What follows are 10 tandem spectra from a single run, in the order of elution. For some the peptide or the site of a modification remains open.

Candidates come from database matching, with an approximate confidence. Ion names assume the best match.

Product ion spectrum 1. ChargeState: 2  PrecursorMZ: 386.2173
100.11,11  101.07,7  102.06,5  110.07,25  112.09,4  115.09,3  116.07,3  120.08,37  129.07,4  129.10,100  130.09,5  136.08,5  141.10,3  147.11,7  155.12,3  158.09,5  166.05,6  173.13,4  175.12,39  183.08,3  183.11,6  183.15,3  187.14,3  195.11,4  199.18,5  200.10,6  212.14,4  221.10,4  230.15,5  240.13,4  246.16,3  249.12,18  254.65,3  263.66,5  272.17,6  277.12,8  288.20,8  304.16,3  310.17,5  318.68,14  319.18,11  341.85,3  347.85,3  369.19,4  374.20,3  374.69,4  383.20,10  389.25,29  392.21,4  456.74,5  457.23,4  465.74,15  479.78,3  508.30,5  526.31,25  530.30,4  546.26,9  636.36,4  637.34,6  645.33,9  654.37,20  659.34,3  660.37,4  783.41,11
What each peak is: no ion series assigned
Best hit: not identified

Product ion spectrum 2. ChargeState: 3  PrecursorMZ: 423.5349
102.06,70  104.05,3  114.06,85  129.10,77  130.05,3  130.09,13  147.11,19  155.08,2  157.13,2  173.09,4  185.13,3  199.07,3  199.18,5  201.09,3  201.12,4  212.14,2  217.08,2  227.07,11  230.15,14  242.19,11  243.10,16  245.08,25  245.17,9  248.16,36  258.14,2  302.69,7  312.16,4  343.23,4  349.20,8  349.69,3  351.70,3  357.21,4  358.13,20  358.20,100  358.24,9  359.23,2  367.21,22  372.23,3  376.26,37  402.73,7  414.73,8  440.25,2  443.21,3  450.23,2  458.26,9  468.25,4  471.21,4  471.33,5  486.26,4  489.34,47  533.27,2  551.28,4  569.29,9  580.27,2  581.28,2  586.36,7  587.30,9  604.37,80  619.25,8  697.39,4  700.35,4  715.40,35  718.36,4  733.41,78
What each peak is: no ion series assigned
Best hit: unidentified

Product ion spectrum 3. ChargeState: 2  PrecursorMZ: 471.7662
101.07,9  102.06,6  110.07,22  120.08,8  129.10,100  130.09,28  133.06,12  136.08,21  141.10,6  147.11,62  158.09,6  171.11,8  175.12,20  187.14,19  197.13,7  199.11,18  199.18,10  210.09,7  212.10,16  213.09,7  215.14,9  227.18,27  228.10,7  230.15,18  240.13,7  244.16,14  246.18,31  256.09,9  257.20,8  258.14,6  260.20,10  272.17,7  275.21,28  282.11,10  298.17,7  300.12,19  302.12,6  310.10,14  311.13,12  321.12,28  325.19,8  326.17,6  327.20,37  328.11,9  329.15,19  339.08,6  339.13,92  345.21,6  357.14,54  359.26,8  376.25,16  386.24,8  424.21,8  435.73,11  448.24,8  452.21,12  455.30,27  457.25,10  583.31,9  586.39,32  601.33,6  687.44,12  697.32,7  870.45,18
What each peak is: no ion series assigned
Best hit: no confident match

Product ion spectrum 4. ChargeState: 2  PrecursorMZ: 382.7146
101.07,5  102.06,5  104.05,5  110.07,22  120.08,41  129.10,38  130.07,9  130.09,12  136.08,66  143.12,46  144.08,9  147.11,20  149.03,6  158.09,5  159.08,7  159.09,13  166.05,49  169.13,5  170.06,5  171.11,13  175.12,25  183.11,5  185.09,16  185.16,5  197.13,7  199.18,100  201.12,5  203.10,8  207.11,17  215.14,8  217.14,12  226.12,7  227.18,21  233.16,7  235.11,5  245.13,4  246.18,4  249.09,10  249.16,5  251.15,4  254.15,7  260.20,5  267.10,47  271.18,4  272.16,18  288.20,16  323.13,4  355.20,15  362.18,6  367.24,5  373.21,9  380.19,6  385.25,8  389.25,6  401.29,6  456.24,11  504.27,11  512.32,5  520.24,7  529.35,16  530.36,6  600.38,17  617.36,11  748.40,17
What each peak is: 102.06: y1-CH4SO; 104.05: imm(M); 166.05: y1; 199.18: a2; 203.10: y2-CH4SO; 227.18: b2; 249.09: y2-H2O; 254.15: internal ITG-H2O; 267.10: y2; 272.16: internal ITG; 362.18: y3-H2O; 367.24: b4-H2O; 373.21: y4-CH4SO; 380.19: y3; 385.25: b4; 520.24: y5-H2O
Best hit: LITGLTM(ox) (40%) or LLTGLTM(ox) (15%) or something else (45%)
These differ only by I and L, which have the same mass.

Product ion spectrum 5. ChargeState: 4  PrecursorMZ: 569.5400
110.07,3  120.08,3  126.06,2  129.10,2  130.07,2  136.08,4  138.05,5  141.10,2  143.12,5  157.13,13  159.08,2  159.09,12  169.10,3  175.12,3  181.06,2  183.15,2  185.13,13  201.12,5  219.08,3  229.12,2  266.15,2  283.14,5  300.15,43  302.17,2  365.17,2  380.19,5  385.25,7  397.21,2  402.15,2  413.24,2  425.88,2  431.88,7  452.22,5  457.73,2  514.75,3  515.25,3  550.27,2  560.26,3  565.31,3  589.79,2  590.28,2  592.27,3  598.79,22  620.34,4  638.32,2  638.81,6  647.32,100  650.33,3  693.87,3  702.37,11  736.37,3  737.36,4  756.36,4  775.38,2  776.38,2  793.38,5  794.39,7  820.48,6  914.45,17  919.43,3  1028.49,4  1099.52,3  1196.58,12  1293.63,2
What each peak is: no ion series assigned
Best hit: none found
Some peaks fit a peptide that may have been co-isolated: IADLPPANPDHIGGYR [z=3] - 175.12: y1; 185.13: b2; 300.15: b3; 413.24: b4; 452.22: y4; 565.31: y5; 702.37: y6; 914.45: y8; 1028.49: y9; 1196.58: y11; 1293.63: y12

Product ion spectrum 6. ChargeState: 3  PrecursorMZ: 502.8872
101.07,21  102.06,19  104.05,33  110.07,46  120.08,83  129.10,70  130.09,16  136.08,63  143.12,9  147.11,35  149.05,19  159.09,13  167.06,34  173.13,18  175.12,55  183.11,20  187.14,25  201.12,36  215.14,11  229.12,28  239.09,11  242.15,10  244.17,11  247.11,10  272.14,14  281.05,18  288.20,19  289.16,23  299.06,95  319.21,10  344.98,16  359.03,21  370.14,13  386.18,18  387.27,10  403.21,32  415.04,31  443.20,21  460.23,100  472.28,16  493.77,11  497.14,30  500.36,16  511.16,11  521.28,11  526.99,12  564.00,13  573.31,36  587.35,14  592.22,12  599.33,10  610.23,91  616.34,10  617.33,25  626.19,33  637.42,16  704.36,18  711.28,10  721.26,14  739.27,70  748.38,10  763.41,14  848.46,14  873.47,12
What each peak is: no ion series assigned
Best hit: no confident match

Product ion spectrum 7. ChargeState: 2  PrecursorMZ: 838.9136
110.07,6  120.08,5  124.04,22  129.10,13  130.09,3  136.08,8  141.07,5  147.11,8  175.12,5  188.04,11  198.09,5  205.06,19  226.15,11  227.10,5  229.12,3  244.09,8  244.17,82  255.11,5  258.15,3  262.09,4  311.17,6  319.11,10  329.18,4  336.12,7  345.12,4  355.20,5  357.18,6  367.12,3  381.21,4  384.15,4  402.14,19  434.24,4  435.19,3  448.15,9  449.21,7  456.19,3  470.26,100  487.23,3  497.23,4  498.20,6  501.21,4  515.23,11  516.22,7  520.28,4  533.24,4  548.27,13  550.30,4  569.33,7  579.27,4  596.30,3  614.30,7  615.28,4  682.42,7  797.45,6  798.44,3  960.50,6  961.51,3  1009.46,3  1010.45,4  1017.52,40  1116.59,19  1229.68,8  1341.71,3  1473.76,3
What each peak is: no ion series assigned
Best hit: none found

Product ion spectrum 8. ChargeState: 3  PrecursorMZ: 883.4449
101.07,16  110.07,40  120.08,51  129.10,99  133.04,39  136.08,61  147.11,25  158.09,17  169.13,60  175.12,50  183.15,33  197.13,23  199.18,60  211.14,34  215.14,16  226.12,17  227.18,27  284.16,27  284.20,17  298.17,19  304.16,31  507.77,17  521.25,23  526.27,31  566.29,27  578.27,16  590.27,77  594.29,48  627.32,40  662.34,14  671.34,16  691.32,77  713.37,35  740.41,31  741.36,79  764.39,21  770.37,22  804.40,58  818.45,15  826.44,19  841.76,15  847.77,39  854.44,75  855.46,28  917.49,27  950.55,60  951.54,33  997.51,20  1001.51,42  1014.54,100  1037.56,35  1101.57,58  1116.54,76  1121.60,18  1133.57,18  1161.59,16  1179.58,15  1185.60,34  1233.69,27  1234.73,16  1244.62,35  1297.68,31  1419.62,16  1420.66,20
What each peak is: no ion series assigned
Best hit: no peptide assigned

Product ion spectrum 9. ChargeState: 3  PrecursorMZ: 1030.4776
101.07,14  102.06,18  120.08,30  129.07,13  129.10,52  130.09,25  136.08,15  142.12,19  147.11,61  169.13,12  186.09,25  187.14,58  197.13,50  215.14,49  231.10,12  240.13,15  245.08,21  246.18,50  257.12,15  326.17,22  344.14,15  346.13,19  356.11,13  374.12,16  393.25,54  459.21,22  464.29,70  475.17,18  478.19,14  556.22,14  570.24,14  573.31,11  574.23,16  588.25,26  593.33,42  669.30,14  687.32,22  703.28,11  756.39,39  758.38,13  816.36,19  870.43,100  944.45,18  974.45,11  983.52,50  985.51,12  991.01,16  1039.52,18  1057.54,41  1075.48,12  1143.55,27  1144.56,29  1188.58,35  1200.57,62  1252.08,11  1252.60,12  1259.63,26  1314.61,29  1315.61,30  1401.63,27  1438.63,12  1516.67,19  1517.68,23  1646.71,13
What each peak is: 101.07: imm(Q); 102.06: imm(E); 120.08: imm(F); 129.07: internal AG; 129.10: y1-H2O; 130.09: y1-NH3; 136.08: imm(Y); 147.11: y1; 186.09: internal GQ; 187.14: a2; 197.13: y3 2+; 215.14: b2; 231.10: internal TE; 245.08: internal ED; 246.18: y2; 257.12: internal AGQ; 326.17: b3-H2O; 344.14: internal DEV; 346.13: internal TED; 356.11: internal EDE-H2O; 374.12: internal EDE; 393.25: y3; 459.21: b4; 464.29: y4; 475.17: internal TEDE; 478.19: internal NYEA; 570.24: b5-H2O; 588.25: b5; 593.33: y5; 669.30: b6-H2O; 687.32: b6; 756.39: y6; 816.36: b7; 870.43: y7; 944.45: b8; 983.52: y8; 1039.52: b9-H2O; 1057.54: b9; 1143.55: y9; 1144.56: y9 isotope; 1188.58: b10; 1200.57: y10; 1314.61: y11; 1315.61: y11 isotope; 1401.63: y12; 1516.67: y13; 1517.68: y13 isotope
Best hit: LTEDEVEKLMAGQEDSNGC(cam)INYEAFVK (99%)
Chemical formula: C131H205N33O49S2
Taxon: Mus musculus

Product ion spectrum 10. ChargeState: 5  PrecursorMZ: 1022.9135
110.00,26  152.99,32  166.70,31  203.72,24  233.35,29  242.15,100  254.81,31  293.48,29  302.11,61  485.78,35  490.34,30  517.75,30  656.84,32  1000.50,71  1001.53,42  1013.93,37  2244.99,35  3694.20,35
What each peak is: no ion series assigned
Best hit: unidentified

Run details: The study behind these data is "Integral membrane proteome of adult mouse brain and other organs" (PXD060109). Taxonomy: Mus musculus. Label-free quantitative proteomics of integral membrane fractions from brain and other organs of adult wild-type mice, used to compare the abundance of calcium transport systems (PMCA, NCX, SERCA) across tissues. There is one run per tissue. The sample was digested using trypsin.